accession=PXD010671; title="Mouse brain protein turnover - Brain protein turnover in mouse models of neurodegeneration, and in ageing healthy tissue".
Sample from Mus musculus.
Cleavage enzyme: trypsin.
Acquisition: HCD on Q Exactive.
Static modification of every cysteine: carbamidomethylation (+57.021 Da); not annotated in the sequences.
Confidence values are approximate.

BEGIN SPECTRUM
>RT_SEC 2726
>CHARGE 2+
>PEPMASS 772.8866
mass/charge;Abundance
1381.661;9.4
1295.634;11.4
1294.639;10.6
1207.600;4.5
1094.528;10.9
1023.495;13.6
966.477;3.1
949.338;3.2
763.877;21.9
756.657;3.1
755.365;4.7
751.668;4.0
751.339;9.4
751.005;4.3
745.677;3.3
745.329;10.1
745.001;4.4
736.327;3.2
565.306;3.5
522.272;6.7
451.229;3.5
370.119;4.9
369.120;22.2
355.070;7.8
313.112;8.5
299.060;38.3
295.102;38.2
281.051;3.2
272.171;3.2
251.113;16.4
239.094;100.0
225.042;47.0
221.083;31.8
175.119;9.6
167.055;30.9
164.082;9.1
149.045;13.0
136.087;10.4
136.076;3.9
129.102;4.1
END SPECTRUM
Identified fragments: y1 175.119 | y4 565.306 | y7 966.477 | y8 1023.495 | y9 1094.528 | y11 1294.639 | b1 164.082 | b2 251.113 | b4 451.229 | b5 522.272 | b11 1207.600 | a1 136.087 | precursor-H2O++ 763.877 | Y immonium 136.076 | y11 isotope 1295.634
Proposed sequence: [+26.0157]-HSSLAGCQIINYR [0.70] or anything else [0.30]
Observed mass: 1543.759 Da